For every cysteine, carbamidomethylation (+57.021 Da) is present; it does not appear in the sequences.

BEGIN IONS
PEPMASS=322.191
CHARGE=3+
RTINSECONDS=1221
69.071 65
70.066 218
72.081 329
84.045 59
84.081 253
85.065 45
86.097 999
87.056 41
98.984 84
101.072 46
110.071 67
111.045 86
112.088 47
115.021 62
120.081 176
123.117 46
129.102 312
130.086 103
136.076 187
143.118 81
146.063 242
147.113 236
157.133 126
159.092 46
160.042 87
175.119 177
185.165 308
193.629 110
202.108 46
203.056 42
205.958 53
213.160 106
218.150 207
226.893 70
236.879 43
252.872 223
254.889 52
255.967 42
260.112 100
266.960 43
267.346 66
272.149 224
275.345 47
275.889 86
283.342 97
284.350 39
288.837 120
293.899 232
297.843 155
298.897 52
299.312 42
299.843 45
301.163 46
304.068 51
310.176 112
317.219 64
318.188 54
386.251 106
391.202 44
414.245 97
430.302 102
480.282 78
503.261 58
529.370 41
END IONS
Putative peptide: SRGIAGLYK
Reliability: 98%
PTMs: none; Chemical formula: C43H73N13O12; Theoretical neutral mass: 963.5502 Da; Explained intensity: 33%; Bonds covered: 5 of 8; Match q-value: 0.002; Protein's organism: Homo sapiens
Peaks accounted for: 84.081 immonium K-NH3, 86.097 immonium L/I, 112.088 immonium R-NH3, 129.102 y(1)-H2O+, 130.086 y(1)-NH3+, 136.076 immonium Y, 147.113 y(1)+, 301.163 b(3)+, 310.176 y(2)+, 386.251 a(4)+, 414.245 b(4)+, 480.282 y(4)+

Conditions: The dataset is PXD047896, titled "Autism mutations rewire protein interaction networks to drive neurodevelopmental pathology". Derived from Homo sapiens. The sample: method: Orbitrap Fusion Lumos, label-free. The proteins were cleaved with trypsin. Fragmentation | HCD.